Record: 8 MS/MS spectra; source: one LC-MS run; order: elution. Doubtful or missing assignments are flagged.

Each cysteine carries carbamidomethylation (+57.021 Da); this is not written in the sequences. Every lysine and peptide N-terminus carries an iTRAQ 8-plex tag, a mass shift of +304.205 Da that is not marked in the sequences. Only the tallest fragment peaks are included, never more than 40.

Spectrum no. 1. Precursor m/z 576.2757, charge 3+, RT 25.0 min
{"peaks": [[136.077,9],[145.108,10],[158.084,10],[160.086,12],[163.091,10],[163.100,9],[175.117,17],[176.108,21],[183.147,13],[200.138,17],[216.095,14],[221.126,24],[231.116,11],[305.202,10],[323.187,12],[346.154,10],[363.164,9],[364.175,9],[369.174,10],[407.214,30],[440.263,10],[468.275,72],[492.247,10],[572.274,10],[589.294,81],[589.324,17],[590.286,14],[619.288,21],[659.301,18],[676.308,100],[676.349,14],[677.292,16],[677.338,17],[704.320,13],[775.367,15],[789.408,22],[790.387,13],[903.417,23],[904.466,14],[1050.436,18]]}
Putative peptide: YPLNCADPTSER
Confidence in the match: 85%
Other contenders: none in contention
Monoisotopic mass: 1725.8299 Da
Matched intensity: 29%
Assignments: 589.294 -> y5+; 468.275 -> b1+; 175.117 -> y1+; 775.367 -> y7+; 704.320 -> y6+; 572.274 -> y5-NH3+; 492.247 -> y4+; 136.077 -> imm. Y

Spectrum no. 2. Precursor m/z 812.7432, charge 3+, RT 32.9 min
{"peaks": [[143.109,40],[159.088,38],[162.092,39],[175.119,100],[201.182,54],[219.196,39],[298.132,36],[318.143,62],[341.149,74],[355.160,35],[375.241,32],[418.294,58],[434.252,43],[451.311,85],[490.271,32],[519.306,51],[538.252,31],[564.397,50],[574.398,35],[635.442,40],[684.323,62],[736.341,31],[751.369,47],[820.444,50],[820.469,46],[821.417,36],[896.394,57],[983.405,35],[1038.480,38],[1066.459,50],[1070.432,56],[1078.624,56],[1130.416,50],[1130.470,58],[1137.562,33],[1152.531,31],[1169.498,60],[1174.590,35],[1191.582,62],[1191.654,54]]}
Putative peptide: LVGMDPEQAPVTNQNEYAR
Confidence in the match: 85%
Other contenders: none in contention
Monoisotopic mass: 2435.2058 Da
Matched intensity: 27%
Assignments: 175.119 -> y1+; 318.143 -> y5-NH3++; 1191.582 -> y10+; 418.294 -> b1+; 820.444 -> b5+; 751.369 -> y13-H2O++; 355.160 -> int. PEQ; 574.398 -> b3+; 1174.590 -> b8+; 538.252 -> y4+

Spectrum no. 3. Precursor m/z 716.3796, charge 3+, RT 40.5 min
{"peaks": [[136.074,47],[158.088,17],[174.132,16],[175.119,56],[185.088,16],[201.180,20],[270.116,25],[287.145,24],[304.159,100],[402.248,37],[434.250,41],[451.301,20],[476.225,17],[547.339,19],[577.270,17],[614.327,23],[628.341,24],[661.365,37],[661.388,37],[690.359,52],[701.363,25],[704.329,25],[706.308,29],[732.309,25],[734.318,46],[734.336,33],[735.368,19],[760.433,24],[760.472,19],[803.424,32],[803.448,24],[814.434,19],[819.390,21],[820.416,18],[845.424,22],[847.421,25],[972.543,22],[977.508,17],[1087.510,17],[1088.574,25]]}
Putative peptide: ELNVFGPNGTLSPDLNR
Confidence in the match: 90%
Other contenders: none in contention
Monoisotopic mass: 2146.1325 Da
Matched intensity: 24%
Assignments: 175.119 -> y1+; 434.250 -> b1+; 402.248 -> y3+; 661.388 -> b3+; 701.363 -> y6+; 614.327 -> y5+; 547.339 -> b2+; 814.434 -> y7+; 735.368 -> y14-NH3++

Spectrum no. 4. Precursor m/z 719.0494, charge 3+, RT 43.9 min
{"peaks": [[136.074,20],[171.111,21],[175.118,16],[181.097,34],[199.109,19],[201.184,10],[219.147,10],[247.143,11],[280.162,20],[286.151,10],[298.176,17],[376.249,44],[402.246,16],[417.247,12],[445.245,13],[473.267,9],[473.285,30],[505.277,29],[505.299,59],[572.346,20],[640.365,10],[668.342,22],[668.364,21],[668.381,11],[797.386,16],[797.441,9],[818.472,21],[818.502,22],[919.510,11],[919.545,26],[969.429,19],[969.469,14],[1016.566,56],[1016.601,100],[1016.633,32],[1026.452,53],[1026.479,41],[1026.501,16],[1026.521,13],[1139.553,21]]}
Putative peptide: no peptide assigned

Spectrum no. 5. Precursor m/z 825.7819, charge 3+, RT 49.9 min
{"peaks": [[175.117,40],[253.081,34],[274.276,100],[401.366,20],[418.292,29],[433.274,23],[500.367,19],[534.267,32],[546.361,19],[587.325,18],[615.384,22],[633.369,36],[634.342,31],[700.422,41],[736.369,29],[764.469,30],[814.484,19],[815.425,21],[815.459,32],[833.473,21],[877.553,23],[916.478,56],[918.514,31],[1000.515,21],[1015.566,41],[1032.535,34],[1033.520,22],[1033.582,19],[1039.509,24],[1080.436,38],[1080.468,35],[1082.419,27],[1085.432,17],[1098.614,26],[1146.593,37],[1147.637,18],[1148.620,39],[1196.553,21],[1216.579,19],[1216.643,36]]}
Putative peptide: IAQSEAELISDEAQADLVLR
Confidence in the match: 55%
Other contenders: none in contention
Assignments: 175.117 -> y1+; 815.459 -> b5-H2O+; 418.292 -> b1+; 615.384 -> y5+; 833.473 -> b5+; 814.484 -> y7+

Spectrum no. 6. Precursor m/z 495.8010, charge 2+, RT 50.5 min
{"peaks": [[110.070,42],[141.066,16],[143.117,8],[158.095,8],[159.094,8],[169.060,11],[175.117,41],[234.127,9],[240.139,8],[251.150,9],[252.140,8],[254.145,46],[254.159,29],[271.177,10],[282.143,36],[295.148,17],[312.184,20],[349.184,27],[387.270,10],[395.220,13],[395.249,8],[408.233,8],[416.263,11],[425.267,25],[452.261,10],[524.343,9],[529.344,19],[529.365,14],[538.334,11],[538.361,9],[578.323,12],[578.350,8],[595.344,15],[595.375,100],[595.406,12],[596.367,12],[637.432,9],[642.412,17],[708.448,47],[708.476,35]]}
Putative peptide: no confident match

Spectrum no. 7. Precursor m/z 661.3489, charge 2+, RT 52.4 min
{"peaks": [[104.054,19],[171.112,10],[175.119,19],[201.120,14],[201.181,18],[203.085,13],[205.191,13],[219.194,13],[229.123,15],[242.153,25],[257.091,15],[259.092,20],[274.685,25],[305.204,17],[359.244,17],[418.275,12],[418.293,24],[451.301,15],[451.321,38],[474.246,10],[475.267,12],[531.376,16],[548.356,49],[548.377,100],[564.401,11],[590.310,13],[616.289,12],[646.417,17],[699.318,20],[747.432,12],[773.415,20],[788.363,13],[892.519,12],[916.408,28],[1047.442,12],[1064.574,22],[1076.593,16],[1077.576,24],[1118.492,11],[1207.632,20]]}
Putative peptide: no peptide assigned

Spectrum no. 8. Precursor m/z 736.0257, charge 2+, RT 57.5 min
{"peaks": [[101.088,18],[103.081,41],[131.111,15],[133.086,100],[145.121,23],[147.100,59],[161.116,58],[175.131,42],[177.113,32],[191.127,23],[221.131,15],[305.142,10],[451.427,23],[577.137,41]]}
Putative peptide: not identified

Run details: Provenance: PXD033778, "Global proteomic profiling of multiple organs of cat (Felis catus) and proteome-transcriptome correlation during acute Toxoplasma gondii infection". Species of origin: Felis catus. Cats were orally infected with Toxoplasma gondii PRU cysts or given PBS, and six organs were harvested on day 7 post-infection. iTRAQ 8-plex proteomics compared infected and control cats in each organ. Sample conditions: time: 7 days post-infection. Cleaved with trypsin. The data come from TripleTOF 5600.